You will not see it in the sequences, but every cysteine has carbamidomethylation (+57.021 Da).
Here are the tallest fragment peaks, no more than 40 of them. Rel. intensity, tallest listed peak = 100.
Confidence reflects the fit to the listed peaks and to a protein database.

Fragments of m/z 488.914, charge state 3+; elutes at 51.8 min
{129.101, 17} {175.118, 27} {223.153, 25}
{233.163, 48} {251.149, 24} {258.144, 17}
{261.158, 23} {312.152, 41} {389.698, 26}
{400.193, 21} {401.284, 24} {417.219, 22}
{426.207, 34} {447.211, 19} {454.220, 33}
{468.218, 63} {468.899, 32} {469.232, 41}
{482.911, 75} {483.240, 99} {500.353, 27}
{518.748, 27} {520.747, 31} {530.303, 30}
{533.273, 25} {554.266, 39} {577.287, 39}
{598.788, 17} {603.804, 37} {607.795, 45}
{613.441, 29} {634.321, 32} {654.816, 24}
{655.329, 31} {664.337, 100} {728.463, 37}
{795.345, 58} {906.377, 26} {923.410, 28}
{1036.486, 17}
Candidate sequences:
1. HLQIIYEINQR and a calcium ion in place of two protons (+37.947 Da), position not fixed by the fragments - strong, 90%
Precursor neutral mass: 1463.720 Da
Marked peaks:
y1: 175.118
a2: 223.153
b2: 251.149
y3-NH3: 400.193
y3: 417.219
b7 2+: 468.218
precursor-H2O 3+: 482.911
precursor-NH3 3+: 483.240
y4: 530.303
y9-H2O 2+: 598.788
y9 2+: 607.795
y10-H2O 2+: 655.329
y10 2+: 664.337

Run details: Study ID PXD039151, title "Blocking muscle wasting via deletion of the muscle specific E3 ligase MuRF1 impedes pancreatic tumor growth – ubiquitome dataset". The sample analysed here came from Mus musculus. Tibialis anterior muscles pooled per group (3-6 mice), proteins extracted and trypsin digested, diGly (K-ε-GG) peptides enriched with the PTMScan Ubiquitin Remnant Motif kit, LC-MS/MS on Orbitrap Fusion Lumos. Conditions of this sample: material: tibialis anterior muscle (pooled); extract: diGly (K-ε-GG) ubiquitin remnant peptide enrichment. The protease used was trypsin. The spectra come from Orbitrap Fusion Lumos, and fragmentation was by HCD.